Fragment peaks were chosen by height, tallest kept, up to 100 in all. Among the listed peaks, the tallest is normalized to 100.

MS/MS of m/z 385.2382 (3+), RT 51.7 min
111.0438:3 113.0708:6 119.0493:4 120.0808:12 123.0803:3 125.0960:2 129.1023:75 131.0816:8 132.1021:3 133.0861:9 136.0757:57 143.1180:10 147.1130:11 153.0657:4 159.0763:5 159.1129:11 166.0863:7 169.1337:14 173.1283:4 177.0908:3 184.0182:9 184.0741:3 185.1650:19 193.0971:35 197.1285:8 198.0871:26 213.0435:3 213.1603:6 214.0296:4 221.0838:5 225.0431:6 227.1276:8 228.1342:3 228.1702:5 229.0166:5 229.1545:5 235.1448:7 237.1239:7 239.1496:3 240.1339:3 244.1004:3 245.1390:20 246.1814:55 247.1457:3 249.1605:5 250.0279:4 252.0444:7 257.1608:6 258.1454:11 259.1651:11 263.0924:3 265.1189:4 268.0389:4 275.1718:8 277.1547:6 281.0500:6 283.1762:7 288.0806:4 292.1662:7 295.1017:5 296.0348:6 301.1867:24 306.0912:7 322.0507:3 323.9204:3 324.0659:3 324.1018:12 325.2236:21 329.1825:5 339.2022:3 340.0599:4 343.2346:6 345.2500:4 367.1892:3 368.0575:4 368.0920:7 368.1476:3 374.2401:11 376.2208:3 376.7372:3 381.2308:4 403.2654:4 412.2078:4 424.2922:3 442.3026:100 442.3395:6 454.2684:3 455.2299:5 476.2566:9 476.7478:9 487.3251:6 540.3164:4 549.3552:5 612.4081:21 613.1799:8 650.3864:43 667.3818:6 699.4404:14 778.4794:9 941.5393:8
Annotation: y1-H2O 129.1023 | immonium Y 136.0757 | y5 650.3864 | a2 185.1650 | y3 374.2401 | y1 147.1130 | y2-NH3 258.1454 | y6 778.4794 | y2 275.1718 | y7 941.5393 | y2-H2O 257.1608 | b5 667.3818 | y4 487.3251 | b2 213.1603 | internal YKY 455.2299 | y6-NH3++ 381.2308 | b3 376.2208
Proposed peptide: LVYKYIVQK, confident, 99%
Theoretical neutral mass: 1152.6907 Da
Precursor error: +1.8 ppm
Matched intensity: 29%
Cleavages seen: 7 of 8
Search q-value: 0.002
Protein match: Cytoplasmic dynein 1 light intermediate chain 1 (DYNC1LI1, Q9Y6G9)
Residues: 295-303
Organism: Homo sapiens

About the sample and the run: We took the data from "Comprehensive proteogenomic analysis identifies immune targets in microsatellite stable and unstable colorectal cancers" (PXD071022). The material is from Homo sapiens. The sample: material: primary tumor tissue (colon); clinical group: gastrointestinal stromal tumor; extract: HLA class I peptides (W6/32 immunoprecipitation). The peptides were measured without protease digestion. Instrument for these spectra: Orbitrap Ascend.